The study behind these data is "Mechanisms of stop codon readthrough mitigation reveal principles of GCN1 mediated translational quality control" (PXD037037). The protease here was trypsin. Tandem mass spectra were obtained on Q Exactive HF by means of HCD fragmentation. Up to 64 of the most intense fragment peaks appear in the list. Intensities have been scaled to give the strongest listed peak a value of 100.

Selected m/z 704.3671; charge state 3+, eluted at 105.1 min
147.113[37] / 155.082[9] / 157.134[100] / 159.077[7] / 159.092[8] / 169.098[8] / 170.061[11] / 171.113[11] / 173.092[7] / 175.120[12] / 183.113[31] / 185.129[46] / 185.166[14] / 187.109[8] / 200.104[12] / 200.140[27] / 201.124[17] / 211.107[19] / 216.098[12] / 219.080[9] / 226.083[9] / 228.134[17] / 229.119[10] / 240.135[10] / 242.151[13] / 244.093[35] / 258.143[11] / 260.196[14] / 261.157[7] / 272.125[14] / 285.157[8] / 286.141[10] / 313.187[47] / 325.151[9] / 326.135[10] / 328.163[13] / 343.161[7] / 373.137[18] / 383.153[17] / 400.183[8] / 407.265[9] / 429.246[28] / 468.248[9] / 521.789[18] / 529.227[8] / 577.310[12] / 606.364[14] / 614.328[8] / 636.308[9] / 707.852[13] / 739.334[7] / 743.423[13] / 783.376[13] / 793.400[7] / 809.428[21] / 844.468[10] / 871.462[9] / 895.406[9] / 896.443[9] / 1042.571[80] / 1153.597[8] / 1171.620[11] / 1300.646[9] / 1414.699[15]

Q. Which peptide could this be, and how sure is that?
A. AIQVDGINEEPTTHAQFLK (99%)

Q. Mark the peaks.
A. a2 (157.13) | y9 (1042.57) | b3 (313.19) | b2 (185.13) | y1 (147.11) | int NE (244.09) | int QV-CO (200.14) | y9 2+ (521.79) | int NEE (373.14) | int QV (228.13) | y12 (1414.70) | int VDG (272.13) | y5 (606.36) | y2 (260.20) | y6 (743.42) | y12 2+ (707.85) | int IQ (242.15) | y10-H2O 2+ (577.31) | int AQ (200.10) | int NE-CO (216.10) | y10 (1171.62) | int GI (171.11) | y7 (844.47) | int DGI (286.14) | y11 (1300.65) | y3 (407.27) | int NE-H2O (226.08) | int PTTHAQ (636.31) | int QVDG (400.18) | int GIN (285.16) | y10-H2O (1153.60) | int QVD (343.16)

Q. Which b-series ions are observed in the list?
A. b2 and b3.